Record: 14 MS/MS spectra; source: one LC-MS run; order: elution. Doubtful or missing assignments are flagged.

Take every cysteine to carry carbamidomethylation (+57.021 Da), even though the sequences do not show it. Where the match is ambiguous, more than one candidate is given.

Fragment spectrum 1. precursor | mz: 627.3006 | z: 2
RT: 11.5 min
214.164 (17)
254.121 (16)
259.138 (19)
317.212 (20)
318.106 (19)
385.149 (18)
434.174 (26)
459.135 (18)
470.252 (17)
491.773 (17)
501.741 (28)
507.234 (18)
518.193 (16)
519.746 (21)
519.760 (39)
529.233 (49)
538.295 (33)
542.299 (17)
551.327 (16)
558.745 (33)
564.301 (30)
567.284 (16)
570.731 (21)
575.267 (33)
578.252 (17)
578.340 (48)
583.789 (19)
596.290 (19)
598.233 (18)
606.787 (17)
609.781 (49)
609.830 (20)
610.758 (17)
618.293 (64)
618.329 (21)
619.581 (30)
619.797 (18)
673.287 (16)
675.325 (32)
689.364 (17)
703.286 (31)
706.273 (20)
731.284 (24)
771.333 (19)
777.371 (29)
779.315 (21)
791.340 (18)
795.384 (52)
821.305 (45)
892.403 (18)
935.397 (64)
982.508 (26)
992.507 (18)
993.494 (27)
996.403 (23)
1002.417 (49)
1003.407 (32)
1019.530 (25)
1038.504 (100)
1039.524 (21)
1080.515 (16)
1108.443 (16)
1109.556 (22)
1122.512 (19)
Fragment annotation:
ion	m/z
y3 +GLK	317.212
y5 +YA	551.327
y7 +ED	795.384
y9 +N[+0.9840]K	1038.504
y9²⁺	519.760
y10²⁺ +Q	583.789
b6	703.286
y7-H2O	777.371
y10-NH3²⁺	575.267
prec-H2O²⁺	618.293
Candidates:
* SQN[+0.9840]KEDYAGLK | fairly high

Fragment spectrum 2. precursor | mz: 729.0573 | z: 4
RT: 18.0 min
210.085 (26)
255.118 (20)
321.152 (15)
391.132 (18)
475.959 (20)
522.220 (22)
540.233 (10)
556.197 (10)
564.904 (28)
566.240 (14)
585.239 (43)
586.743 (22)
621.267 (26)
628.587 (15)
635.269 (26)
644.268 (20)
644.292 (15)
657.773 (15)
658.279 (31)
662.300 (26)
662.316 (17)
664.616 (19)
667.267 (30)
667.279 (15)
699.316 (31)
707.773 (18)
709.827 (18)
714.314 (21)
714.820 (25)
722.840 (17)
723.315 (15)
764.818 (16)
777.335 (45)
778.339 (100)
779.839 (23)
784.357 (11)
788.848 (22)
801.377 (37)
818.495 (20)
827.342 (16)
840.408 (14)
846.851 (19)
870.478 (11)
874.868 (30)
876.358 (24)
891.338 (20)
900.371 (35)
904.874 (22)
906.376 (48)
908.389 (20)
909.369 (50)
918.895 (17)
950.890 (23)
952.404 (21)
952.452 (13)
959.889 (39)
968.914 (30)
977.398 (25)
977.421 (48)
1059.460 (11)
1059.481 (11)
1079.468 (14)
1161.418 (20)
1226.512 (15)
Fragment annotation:
ion	m/z
y5	662.316
y6 +D	777.335
y7 +E	906.376
y8 +A	977.421
b6	801.377
b8 +EE	1059.460
b12²⁺	723.315
b13²⁺ +M	788.848
b15²⁺ +N[+0.9840]G	874.868
b17²⁺ +ST	968.914
y5-H2O	644.292
y17-H2O²⁺	918.895
b6-NH3	784.357
b11-H2O²⁺	657.773
b11-NH3²⁺	658.279
b12-H2O²⁺	714.314
b12-NH3²⁺	714.820
b13-H2O²⁺	779.839
b16-H2O²⁺	909.369
b17-H2O²⁺	959.889
internal-MN[+0.9840]GS	391.132
Candidates:
* KREEEEEEEGSIMN[+0.9840]GSTAEDEEQTR | low

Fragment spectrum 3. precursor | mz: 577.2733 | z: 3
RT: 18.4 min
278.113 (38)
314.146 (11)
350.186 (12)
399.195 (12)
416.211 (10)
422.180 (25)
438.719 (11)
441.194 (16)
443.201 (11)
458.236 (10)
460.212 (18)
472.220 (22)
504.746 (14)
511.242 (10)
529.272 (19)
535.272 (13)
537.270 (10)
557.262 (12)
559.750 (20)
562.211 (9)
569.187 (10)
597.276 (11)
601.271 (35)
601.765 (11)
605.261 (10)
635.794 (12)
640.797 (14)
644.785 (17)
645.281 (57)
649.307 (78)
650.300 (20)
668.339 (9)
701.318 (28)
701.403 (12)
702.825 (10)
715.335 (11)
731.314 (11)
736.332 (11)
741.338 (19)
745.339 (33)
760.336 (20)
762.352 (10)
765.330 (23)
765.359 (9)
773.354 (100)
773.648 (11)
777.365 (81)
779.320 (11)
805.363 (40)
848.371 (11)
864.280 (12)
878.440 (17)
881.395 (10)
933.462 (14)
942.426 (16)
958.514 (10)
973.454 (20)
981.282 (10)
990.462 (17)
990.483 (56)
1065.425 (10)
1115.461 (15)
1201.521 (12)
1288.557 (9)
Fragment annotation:
ion	m/z
y6	805.363
y7 +H	942.426
y10 +GAM	1201.521
y10²⁺	601.271
y11 +S	1288.557
y11²⁺	644.785
y12²⁺ +I	701.318
y14²⁺ +GS	773.354
y4-H2O	529.272
y13-NH3²⁺	736.332
Candidates:
* AIGSISGAMHEEDEKR | fairly high

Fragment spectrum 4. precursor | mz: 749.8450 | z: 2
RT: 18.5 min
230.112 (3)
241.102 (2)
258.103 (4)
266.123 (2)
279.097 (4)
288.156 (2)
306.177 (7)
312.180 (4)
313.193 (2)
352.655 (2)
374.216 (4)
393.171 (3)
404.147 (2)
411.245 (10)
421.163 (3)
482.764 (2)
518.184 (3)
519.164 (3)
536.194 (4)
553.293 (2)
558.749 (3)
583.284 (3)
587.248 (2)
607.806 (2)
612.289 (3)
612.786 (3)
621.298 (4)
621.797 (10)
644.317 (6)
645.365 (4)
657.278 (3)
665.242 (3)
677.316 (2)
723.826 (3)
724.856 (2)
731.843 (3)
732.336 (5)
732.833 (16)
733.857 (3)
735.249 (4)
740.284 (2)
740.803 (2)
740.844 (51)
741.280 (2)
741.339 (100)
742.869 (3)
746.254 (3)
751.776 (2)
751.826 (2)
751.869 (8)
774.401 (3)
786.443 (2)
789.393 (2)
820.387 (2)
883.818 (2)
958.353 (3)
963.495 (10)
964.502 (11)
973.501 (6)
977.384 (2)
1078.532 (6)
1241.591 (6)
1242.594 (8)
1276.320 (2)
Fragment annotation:
ion	m/z
y2 +HR	312.180
y3 +V	411.245
y7²⁺	374.216
y9 +ES	963.495
y10 +D	1078.532
y11 +Y	1241.591
y11²⁺	621.298
b2 +QE	258.103
b3 +Y	421.163
b4 +D	536.194
b5 +E	665.242
y11-H2O²⁺	612.289
y11-NH3²⁺	612.786
y12-NH3²⁺	677.316
b3-NH3	404.147
b4-H2O	518.184
b4-NH3	519.164
b6-NH3	735.249
b9-NH3	958.353
a2	230.112
a3	393.171
prec-H2O²⁺	740.844
prec-NH3²⁺	741.339
internal-YD	279.097
y9 isotope	964.502
y11 isotope	1242.594
Candidates:
* QEYDESGPS[-18.0106]IVHR | fairly high

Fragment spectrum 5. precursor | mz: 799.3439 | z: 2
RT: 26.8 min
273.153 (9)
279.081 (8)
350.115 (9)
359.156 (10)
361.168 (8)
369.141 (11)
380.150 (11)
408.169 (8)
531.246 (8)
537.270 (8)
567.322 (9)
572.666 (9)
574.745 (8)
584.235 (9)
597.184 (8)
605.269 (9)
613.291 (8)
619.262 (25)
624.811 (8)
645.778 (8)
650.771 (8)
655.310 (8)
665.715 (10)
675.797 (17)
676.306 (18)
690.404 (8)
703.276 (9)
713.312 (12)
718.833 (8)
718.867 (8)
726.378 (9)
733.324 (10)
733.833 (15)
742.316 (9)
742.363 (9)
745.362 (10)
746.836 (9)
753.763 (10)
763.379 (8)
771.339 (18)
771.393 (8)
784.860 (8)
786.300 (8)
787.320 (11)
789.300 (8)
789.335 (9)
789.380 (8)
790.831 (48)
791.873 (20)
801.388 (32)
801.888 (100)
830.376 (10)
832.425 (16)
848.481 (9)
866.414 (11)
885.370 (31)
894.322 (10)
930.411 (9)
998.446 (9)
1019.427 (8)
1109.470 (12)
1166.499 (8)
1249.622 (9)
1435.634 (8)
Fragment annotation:
ion	m/z
y3 +LND	361.168
y7	713.312
y10 +DAV	998.446
y12²⁺ +YE	645.778
b7	786.300
b8 +V	885.370
b10 +HS	1109.470
b11 +G	1166.499
b12²⁺ +A	619.262
b13²⁺ +L	675.797
y9-NH3	866.414
b11-H2O²⁺	574.745
prec-NH3²⁺	790.831
Candidates:
* [+26.0157]-HGSYEDAVHSGALND | medium

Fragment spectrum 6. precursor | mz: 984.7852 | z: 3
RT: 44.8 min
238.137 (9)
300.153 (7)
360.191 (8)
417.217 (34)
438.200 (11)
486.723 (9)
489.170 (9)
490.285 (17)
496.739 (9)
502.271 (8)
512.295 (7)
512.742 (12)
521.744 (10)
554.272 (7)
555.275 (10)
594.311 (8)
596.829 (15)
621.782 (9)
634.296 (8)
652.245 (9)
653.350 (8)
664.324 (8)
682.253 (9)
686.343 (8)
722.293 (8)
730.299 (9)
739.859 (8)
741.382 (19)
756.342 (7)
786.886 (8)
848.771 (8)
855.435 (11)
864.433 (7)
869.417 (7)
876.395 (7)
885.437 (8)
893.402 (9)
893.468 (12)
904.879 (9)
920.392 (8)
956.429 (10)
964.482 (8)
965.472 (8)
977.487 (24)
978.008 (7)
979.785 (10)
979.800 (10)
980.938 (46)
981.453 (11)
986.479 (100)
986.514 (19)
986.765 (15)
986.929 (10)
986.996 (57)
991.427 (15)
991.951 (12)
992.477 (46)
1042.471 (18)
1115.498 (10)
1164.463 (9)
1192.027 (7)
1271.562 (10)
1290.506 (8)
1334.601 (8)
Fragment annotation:
ion	m/z
y3 +ANR	360.191
y4 +G	417.217
y5 +H	554.272
y6 +V	653.350
y10	1042.471
y10²⁺	521.744
y12²⁺ +EA	621.782
y14²⁺ +CG	730.299
y19²⁺	980.938
b8	893.402
b9 +V	992.477
b9²⁺	496.739
y10-H2O²⁺	512.742
b8-NH3	876.395
b8-H2O²⁺	438.200
a9	964.482
Candidates:
* HVN[+0.9840]GQDQIVPGLYACGEAACASVHGANR | medium

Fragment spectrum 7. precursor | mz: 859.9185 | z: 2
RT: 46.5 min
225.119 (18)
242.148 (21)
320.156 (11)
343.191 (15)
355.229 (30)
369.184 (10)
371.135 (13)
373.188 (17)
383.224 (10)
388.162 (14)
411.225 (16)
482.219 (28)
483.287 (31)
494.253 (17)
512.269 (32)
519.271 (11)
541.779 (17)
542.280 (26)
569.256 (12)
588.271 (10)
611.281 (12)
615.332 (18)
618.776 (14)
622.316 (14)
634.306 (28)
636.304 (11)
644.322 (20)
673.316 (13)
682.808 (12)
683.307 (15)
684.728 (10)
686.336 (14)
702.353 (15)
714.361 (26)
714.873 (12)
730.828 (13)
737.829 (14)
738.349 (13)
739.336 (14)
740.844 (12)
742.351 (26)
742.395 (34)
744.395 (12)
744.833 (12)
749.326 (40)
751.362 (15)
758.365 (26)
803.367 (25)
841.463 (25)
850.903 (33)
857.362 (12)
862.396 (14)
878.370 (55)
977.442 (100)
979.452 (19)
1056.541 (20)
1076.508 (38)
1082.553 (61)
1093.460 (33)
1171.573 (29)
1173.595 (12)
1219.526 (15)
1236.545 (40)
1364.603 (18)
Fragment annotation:
ion	m/z
y5	519.271
y6 +D	634.306
y7 +D	749.326
y8 +E	878.370
y9 +V	977.442
y10 +V	1076.508
y11 +C	1236.545
y11²⁺	618.776
y12 +Q	1364.603
y12²⁺	682.808
y13²⁺ +I	739.336
y14²⁺ +Q	803.367
b2 +LQ	242.148
b3 +I	355.229
b4 +Q	483.287
b6 +CV	742.395
b7 +V	841.463
b12²⁺	714.361
y11-NH3	1219.526
y13-NH3²⁺	730.828
b2-NH3	225.119
prec-H2O²⁺	850.903
internal-QCV	388.162
y12²⁺ isotope	683.307
Candidates:
* LQIQCVVEDDKVGTD | high

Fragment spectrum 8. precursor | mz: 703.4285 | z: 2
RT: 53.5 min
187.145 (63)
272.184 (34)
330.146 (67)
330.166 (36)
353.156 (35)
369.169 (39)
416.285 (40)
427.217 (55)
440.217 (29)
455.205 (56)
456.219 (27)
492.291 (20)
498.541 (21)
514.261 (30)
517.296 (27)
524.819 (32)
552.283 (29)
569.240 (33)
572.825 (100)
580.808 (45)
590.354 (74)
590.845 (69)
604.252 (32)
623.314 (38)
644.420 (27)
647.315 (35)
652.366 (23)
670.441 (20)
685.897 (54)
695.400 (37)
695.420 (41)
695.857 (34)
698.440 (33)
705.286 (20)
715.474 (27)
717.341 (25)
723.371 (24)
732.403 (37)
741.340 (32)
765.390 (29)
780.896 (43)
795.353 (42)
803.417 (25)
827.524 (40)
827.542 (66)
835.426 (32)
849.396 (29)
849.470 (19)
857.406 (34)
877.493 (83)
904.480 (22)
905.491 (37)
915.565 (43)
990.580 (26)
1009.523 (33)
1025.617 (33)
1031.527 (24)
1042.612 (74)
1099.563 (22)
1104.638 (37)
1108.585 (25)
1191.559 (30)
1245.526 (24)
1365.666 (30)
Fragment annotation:
ion	m/z
y4	416.285
y9	827.542
y11 +QS	1042.612
y12²⁺ +H	590.354
b4	492.291
b9	877.493
b10 +I	990.580
y11-NH3	1025.617
Candidates:
* LIHQSLAGGIIGVK | low

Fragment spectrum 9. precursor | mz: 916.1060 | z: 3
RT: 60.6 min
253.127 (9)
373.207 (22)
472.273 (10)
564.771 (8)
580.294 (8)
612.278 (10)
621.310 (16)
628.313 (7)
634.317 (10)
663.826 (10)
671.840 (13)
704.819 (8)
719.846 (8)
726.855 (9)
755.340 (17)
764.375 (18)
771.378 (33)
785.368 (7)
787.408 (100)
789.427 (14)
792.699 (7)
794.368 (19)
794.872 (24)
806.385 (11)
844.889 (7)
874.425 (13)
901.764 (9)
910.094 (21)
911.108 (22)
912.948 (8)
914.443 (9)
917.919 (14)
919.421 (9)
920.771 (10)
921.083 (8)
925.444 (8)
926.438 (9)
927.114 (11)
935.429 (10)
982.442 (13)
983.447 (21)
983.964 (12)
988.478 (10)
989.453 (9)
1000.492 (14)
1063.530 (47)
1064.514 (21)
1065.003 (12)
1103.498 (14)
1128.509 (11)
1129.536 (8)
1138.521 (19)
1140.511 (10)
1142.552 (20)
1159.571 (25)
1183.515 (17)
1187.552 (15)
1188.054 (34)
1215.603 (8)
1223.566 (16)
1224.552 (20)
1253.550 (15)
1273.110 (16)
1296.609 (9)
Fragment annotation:
ion	m/z
y7	787.408
y9 +FE	1063.530
y10 +C	1223.566
y10²⁺	612.278
y12²⁺ +NA	704.819
y21²⁺	1188.054
b10	1142.552
b11²⁺ +I	628.313
b13²⁺ +T[-18.0106]N	726.855
b19²⁺	1064.514
y14-NH3²⁺	794.368
b8-NH3	925.444
prec-H2O³⁺	910.094
y14-NH3²⁺ isotope	794.872
Candidates:
* AYHEQLTVAEIT[-18.0106]NACFEPANQMVK | low

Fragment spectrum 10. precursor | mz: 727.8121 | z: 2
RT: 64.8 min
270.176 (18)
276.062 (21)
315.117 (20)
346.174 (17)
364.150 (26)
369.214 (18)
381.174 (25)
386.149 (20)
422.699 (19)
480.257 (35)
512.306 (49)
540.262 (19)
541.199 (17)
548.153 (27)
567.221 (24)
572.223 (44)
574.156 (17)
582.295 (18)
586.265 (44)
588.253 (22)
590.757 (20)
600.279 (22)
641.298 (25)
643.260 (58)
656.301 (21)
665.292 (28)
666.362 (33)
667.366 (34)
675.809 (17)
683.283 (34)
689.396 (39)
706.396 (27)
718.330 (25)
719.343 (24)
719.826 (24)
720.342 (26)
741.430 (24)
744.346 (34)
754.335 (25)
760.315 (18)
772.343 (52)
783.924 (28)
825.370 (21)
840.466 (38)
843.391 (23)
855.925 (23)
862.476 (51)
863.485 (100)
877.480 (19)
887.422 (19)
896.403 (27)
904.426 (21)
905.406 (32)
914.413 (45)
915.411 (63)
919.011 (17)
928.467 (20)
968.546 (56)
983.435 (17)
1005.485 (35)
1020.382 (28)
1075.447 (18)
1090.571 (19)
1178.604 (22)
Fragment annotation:
ion	m/z
y3 +TNF	381.174
y4 +C	541.199
y6 +AA	683.283
b4	369.214
b6 +GC	586.265
b7 +W	772.343
b8 +A	843.391
b9 +A	914.413
y3-NH3	364.150
b7-H2O	754.335
b8-H2O	825.370
b9-H2O	896.403
a7	744.346
Candidates:
* LSAPGCWAACTNF | high

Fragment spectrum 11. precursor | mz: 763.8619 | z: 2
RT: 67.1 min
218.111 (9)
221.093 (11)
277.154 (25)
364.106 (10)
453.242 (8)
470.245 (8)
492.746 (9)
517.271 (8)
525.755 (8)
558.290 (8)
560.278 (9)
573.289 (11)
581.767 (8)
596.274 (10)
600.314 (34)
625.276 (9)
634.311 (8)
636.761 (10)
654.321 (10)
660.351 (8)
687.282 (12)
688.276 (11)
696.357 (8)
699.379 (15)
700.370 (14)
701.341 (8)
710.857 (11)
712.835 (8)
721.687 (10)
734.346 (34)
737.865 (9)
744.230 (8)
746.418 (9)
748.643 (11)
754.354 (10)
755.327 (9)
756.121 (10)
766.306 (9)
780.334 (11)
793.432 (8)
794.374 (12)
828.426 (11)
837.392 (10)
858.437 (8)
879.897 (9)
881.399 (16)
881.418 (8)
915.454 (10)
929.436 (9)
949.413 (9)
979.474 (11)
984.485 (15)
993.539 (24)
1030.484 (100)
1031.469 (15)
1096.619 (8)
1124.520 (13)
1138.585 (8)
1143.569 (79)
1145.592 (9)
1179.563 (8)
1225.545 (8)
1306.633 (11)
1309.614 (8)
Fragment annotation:
ion	m/z
y2 +AM	221.093
b5	600.314
b6 +V	699.379
b7 +E	828.426
b8 +S	915.454
b9 +D	1030.484
b10 +L	1143.569
b11 +Y	1306.633
Candidates:
* KGWEVVESDLYAM | high

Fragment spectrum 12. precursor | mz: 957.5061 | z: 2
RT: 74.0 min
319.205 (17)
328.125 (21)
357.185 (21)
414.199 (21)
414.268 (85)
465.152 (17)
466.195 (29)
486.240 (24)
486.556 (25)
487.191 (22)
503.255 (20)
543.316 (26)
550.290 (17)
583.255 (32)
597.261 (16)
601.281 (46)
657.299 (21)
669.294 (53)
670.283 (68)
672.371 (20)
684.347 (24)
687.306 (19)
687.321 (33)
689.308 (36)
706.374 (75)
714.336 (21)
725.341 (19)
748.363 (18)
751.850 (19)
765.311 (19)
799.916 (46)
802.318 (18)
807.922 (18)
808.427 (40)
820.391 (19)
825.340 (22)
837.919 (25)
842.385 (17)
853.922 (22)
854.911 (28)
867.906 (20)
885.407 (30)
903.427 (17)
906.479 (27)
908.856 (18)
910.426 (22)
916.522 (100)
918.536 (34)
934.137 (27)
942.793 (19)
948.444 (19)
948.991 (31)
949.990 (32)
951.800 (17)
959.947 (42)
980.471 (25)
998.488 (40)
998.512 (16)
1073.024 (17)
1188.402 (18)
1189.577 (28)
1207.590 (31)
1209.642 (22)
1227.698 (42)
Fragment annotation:
ion	m/z
y4	414.268
y5 +E	543.316
y6 +Y	706.374
y8 +PI	916.522
y11 +PTL	1227.698
y14²⁺ +WNS	807.922
b4	486.240
b6 +NS	687.306
b8 +PT	885.407
b9 +L	998.488
b5-NH3	583.255
b6-H2O	669.294
b6-NH3	670.283
b9-H2O	980.471
prec-NH3²⁺	948.991
internal-N[+0.9840]AWN	487.191
Candidates:
* IN[+0.9840]AWNSPTLPIYEPGLK | fairly high

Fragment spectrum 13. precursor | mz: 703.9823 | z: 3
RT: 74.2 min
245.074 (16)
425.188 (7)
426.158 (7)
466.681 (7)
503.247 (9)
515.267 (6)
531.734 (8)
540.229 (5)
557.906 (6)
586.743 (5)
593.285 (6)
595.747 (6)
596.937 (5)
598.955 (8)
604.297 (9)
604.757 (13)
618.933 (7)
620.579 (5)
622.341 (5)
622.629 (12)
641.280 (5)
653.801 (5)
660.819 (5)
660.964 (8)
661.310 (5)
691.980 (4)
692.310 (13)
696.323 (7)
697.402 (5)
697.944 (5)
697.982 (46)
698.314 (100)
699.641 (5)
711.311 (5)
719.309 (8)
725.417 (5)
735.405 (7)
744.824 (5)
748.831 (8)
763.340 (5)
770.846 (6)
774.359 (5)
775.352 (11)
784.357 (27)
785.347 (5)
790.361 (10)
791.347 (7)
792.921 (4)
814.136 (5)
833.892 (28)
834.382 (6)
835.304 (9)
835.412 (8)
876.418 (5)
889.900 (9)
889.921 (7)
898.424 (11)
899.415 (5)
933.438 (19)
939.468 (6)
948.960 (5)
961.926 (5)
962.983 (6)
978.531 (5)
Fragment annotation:
ion	m/z
y5	503.247
y6 +T	604.297
y7 +D	719.309
y8 +A	790.361
y14²⁺	748.831
y15²⁺ +A	784.357
y16²⁺ +V	833.892
y18²⁺ +AQ	933.438
y18³⁺	622.629
b2 +ED	245.074
y15-H2O²⁺	775.352
b4-H2O	426.158
prec-H2O³⁺	697.982
prec-NH3³⁺	698.314
Candidates:
* EDAQVAAEILEIADTPSGDK with a calcium ion in place of two protons (+37.947 Da) (unlocalised) | low

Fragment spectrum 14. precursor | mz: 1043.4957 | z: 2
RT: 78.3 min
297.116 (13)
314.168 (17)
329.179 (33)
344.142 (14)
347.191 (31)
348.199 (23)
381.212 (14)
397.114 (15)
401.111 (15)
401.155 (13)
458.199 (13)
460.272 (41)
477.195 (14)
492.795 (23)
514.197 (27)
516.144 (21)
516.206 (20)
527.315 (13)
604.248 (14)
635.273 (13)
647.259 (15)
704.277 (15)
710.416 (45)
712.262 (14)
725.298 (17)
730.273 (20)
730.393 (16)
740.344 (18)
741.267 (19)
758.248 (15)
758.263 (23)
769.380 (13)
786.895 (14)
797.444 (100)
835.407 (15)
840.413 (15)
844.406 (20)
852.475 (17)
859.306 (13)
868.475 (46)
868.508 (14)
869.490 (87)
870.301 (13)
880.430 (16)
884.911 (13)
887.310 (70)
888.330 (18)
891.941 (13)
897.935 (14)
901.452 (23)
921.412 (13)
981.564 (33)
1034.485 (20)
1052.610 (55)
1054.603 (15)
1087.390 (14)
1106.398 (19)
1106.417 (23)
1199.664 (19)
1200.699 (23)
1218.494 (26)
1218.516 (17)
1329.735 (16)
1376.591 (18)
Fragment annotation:
ion	m/z
y3 +EAK	347.191
y4 +I	460.272
y6 +HL	710.416
y7 +S	797.444
y8 +A	868.475
y9 +L	981.564
y10 +A	1052.610
y11 +F	1199.664
y14²⁺ +DEE	786.895
y15²⁺ +D[-18.0106]	835.407
y16²⁺ +L	891.941
b5	514.197
b7 +DE	758.263
b8 +E	887.310
b11 +FAL	1218.494
b13 +AS	1376.591
y3-H2O	329.179
b10-H2O	1087.390
a7	730.273
a8	859.306
prec-H2O²⁺	1034.485
internal-IEA	314.168
internal-EEFA	477.195
Candidates:
* DGMLD[-18.0106]DEEFALASHLIEAK | medium
* D[-18.0106]GMLDDEEFALASHLIEAK | very low

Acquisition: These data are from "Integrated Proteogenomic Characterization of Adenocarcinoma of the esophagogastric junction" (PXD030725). The biological source of the sample is Homo sapiens. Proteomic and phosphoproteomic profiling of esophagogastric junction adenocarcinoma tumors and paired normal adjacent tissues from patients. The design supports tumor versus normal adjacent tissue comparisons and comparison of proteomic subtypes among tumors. Digestion enzyme: trypsin. Data were collected on autoflex.